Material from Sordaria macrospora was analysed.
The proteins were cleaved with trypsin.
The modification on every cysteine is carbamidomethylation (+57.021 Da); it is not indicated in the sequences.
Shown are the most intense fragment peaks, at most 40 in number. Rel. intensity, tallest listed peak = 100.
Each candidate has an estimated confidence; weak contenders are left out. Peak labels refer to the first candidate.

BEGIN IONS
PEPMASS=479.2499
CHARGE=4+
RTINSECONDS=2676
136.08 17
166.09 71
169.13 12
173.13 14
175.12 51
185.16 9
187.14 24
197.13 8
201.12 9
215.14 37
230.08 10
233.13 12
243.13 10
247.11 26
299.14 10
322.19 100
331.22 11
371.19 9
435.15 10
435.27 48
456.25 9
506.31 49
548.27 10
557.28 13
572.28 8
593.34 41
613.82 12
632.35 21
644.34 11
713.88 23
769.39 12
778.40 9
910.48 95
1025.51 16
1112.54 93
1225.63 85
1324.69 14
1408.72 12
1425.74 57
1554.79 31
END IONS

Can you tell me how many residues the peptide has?
Residue count: 16.

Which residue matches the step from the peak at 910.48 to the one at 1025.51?
The gap equals 115.03 and corresponds to aspartate (D), which has a residue mass of 115.03.

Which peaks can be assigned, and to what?
y1 +R = 175.12, y2 +R = 331.22, y7 = 910.48, y8 +D = 1025.51, y9 +S = 1112.54, y10 +I = 1225.63, y11 +V = 1324.69, y12 +T = 1425.74, y13 +E = 1554.79, b2 +VM[Oxidation] = 247.11, y9-NH3 2+ = 548.27, y12-NH3 = 1408.72, y13-NH3 2+ = 769.39, b5-H2O = 572.28, int TV-CO = 173.13, int TV = 201.12, int IE-CO = 215.14, int IE = 243.13

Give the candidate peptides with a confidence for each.
VM[Oxidation]IETVISDHIEAERR, confident, 99%

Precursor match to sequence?
Theoretical m/z = 479.2492, thus error = +1.5 ppm.

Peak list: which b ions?
b2.

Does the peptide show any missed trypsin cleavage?
Yes, 1; the enzyme did not cut after R15.

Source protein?
UDP-glucose 4-epimerase (SMACR_01166, A0A8S8ZHJ5), residues 161 to 176.